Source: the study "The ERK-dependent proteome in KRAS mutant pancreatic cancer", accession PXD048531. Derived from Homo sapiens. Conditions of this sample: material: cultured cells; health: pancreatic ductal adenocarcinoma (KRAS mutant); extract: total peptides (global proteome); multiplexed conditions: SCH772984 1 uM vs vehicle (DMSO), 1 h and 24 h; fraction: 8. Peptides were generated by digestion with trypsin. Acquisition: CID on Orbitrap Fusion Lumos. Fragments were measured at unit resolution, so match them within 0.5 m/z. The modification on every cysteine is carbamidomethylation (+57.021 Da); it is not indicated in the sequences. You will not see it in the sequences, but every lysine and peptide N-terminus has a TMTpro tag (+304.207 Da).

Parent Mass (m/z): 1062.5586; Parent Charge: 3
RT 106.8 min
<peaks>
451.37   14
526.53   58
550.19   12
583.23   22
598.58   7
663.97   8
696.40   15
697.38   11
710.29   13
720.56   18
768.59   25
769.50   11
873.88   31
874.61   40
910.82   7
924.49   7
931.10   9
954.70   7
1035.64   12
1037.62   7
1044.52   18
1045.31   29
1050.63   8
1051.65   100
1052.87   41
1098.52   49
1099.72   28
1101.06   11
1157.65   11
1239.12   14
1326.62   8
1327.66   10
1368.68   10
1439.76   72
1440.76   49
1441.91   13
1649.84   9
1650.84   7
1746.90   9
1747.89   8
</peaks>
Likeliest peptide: VYCENQPMLPIGLSDIPGEAM(ox)VK
Estimated probability: 0.99
Modifications: oxidation on M21
Formula: C128[13C]14H231N29[15N]4O42S3
Calculated monoisotopic mass: 3184.6468 Da
Matched intensity: 63%
Cleavages seen: 10 of 22
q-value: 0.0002
Organism: Homo sapiens
Precursor neutral mass: 3184.654 Da
Residues whose order the peaks leave open: V1-Q6, P10-I11, G12-L13, S14-I16, G18-E19, A20-V22
Assigned peaks: 451.37 = y1; 768.59 = y4; 954.70 = y6; 1051.65 = y7; 526.53 = y7^2+; 1746.90 = y14; 873.88 = y14^2+; 1044.52 = y17^2+; 1098.52 = b6; 598.58 = b7^2+; 1326.62 = b8; 663.97 = b8^2+; 1439.76 = b9; 720.56 = b9^2+; 1649.84 = b11; 910.82 = b13^2+; 1035.64 = y17-18^2+; 769.50 = y4 iso1; 1440.76 = b9 iso1; 1650.84 = b11 iso1; 1747.89 = y14 iso1